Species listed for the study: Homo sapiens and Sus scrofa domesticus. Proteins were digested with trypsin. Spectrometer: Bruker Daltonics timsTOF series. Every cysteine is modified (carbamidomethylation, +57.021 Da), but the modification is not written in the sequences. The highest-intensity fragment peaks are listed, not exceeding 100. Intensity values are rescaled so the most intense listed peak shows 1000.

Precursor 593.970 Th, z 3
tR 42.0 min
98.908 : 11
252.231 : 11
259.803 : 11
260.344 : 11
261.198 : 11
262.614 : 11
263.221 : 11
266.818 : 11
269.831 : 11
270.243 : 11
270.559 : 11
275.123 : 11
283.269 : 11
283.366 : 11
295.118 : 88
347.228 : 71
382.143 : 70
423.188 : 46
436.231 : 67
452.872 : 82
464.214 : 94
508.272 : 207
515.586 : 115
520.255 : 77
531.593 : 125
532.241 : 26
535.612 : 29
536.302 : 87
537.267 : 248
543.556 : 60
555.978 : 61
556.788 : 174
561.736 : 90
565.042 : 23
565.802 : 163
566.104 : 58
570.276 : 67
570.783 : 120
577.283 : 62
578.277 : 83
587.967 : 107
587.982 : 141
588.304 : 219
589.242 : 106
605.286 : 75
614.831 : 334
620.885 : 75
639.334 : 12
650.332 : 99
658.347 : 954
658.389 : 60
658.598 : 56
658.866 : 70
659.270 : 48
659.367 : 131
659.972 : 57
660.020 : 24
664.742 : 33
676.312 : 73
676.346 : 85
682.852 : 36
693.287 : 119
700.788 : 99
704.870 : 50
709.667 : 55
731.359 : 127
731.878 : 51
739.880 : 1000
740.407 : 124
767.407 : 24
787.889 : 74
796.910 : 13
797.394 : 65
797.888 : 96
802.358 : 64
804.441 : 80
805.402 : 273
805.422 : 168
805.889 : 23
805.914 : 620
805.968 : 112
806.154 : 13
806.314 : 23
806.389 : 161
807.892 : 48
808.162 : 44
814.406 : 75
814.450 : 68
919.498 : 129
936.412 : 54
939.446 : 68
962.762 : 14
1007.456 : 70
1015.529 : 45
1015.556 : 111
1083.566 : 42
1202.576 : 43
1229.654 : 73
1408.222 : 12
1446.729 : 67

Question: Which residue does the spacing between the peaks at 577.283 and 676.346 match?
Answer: A residue mass of 99.068, that of valine (V), matches the observed gap of 99.063.

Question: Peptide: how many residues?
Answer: Number of residues: 16.

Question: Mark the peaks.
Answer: y3+ +LSK 347.23; y5+ +DD 577.28; y6+ +V 676.35; y7+ +K 804.44; y9+ +PN 1015.53; y9++ 508.27; y11++ +VN 614.83; y12++ +S 658.35; y13++ +Y 739.88; y14++ +M 805.40; y14+++ 537.27; y10-NH3++ 556.79; y13-NH3++ 731.36; prec-H2O+++ 587.97; prec-NH3+++ 588.30; internal MYS 382.14; internal YSVN 464.21

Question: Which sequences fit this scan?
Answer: GLMYSVNPNKVDDLSK
ID confidence: 99%
Not ruled out: none